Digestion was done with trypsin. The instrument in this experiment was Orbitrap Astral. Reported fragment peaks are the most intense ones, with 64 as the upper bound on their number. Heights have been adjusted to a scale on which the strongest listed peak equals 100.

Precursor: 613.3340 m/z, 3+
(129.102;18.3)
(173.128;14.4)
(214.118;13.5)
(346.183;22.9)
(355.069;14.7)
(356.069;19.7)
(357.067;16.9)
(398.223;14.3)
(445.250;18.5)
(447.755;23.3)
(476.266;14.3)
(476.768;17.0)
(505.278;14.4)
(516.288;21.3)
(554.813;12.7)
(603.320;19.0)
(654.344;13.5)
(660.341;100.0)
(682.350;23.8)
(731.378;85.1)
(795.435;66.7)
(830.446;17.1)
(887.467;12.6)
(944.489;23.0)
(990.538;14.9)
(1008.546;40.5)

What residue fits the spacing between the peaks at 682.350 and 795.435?
A residue mass of 113.084, that of leucine or isoleucine (L/I), matches the observed gap of 113.085.

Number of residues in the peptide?
The peptide has 23 residues.

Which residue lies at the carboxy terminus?
Arginine (R).

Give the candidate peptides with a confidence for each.
#1 TPIGGGAGAIVGGVAGSAVGGGR	0.98

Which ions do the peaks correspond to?
y8 = 660.341; y9 = 731.378; b10 = 795.435; b13 = 1008.546; b9 = 682.350; y12 = 944.489; y4 = 346.183; y6 = 516.288; y7 = 603.320; y5 = 445.250; y10 = 830.446; b13-H2O = 990.538; internal VGG = 214.118; y11 = 887.467